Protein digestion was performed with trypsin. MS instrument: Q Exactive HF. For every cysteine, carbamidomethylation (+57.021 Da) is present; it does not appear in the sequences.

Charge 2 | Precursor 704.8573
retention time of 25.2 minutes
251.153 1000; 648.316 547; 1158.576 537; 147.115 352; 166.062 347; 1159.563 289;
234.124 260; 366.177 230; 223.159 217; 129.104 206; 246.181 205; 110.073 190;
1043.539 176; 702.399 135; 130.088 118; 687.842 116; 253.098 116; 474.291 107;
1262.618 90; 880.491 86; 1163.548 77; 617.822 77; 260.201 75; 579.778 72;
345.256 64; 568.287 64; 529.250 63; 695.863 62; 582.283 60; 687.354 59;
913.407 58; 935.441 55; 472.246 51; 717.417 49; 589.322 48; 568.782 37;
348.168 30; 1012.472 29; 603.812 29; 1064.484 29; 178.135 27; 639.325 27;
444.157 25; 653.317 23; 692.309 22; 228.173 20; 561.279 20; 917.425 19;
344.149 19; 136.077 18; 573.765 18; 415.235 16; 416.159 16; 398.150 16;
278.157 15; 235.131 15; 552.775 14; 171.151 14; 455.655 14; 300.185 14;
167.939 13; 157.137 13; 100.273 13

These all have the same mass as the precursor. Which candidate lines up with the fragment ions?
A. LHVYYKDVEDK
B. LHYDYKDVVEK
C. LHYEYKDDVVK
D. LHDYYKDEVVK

The answer is D.

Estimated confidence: 99%
Interpreted peaks:
immonium H 110.073
y1-H2O 129.104
y1-NH3 130.088
immonium Y 136.077
y1 147.115
a2 223.159
y2-H2O 228.173
y2 246.181
b2 251.153
internal HD 253.098
internal DEV 344.149
y3 345.256
b3-H2O 348.168
b3 366.177
internal HDY 416.159
internal KDEV 472.246
y4 474.291
b4 529.250
b9-NH3(2+) 573.765
y9(2+) 579.778
b9(2+) 582.283
y5 589.322
y10-H2O(2+) 639.325
y10(2+) 648.316
b5 692.309
precursor-H2O(2+) 695.863
y6 717.417
y7 880.491
b7-H2O 917.425
b7 935.441
y8 1043.539
b8 1064.484
y9 1158.576
b9 1163.548
b10 1262.618